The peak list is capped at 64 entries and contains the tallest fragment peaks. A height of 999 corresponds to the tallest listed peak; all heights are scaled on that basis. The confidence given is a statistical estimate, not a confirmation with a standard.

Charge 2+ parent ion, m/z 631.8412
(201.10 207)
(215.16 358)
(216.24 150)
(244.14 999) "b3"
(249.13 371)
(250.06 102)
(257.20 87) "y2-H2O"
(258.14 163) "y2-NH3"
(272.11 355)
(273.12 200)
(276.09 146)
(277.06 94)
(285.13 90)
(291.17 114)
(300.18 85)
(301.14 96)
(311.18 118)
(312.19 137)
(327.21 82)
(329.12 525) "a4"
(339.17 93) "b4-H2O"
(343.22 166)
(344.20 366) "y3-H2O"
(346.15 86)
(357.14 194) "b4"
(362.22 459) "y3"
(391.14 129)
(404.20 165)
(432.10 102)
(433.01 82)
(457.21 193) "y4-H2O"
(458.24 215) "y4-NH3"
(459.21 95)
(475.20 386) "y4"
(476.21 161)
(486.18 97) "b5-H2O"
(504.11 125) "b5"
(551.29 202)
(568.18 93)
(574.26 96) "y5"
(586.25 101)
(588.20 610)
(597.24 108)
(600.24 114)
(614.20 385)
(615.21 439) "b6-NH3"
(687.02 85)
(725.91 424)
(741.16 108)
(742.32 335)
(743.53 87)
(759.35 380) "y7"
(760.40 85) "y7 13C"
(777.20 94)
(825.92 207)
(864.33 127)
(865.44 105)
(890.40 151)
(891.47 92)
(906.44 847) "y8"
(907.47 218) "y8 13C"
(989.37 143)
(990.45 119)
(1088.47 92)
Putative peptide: AGDIFQGVLSQK - 0.99
Modified residues: none
Chemical formula: C56H91N15O18
Calculated mass: 1261.6667 Da
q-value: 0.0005
From protein: Anthranilate synthase component 1 (trpE, P03963)
Position in protein: 247-258
Neutral mass: 1261.668 Da

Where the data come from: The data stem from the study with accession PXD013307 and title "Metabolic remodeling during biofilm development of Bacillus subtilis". The sample comes from Bacillus subtilis subsp. subtilis NCIB 3610 = ATCC 6051 = DSM 10. Conditions of this sample: strain: NCIB 3610; material: pellicle biofilm cells; time: 28 h. Cleavage enzyme: trypsin. Fragmentation used: HCD. Fragments were measured at unit resolution, so match them within 0.5 m/z.